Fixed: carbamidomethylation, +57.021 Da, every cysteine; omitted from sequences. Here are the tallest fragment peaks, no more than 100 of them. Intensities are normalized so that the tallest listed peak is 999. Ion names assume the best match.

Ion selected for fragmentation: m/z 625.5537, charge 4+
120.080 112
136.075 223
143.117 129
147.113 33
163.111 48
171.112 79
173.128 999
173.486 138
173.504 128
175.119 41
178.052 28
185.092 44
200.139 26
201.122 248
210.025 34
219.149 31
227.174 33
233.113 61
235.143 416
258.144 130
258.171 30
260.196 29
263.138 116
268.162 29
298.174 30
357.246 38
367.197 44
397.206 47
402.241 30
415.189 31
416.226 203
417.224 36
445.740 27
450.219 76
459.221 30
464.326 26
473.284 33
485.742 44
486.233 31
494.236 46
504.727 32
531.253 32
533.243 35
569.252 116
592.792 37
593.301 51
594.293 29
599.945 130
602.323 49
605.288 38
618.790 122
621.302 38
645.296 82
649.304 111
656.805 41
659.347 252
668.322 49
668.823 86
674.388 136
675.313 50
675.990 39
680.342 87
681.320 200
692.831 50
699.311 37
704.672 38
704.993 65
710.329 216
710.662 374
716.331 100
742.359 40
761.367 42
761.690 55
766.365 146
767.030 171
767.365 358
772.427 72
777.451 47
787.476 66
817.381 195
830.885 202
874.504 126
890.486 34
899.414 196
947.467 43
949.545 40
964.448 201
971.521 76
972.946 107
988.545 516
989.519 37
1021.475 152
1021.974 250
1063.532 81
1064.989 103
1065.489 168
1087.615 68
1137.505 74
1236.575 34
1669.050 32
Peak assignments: 175.119 y1 +R, 416.226 y4 +SGP, 531.253 y5 +D, 645.296 y6 +N, 716.331 y7 +A, 817.381 y8 +T, 964.448 y9 +F, 692.831 y13^2, 766.365 y14^2 +F, 830.885 y15^2 +E, 899.414 y16^2 +H, 599.945 y16^3, 972.946 y17^2 +F, 1021.475 y18^2 +P, 681.320 y18^3, 1064.989 y19^2 +S, 710.329 y19^3, 767.030 y21^3 +GI, 201.122 b2 +SL, 258.144 b3 +G, 699.311 y7-17, 173.128 a2, 621.302 prec-17^4, 143.117 int LG-28, 171.112 int LG, 185.092 int SP, 120.080 imm(F), 710.662 y19^3 isotope, 767.365 y21^3 isotope, 1021.974 y18^2 isotope, 1065.489 y19^2 isotope
Likeliest peptide: SLGISPFHEFAEVVFTANDSGPR with a sodium ion in place of a proton (+21.982 Da); the site is not settled
Certainty: high
Runners-up: n/a
Organism: Bos taurus; Observed mass: 2498.186 Da

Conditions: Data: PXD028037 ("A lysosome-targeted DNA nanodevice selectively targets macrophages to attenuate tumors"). This one is from Mus musculus. Cells lysed in 4% sodium deoxycholate, reduced with DTT, alkylated with iodoacetamide, trypsin digested overnight, SDC removed by TFA precipitation, desalted on Oasis HLB µElution plate; LC-MS/MS on Orbitrap Fusion Lumos. Protease used: trypsin. The mass spectrometer used was Orbitrap Fusion Lumos, with HCD as the fragmentation method.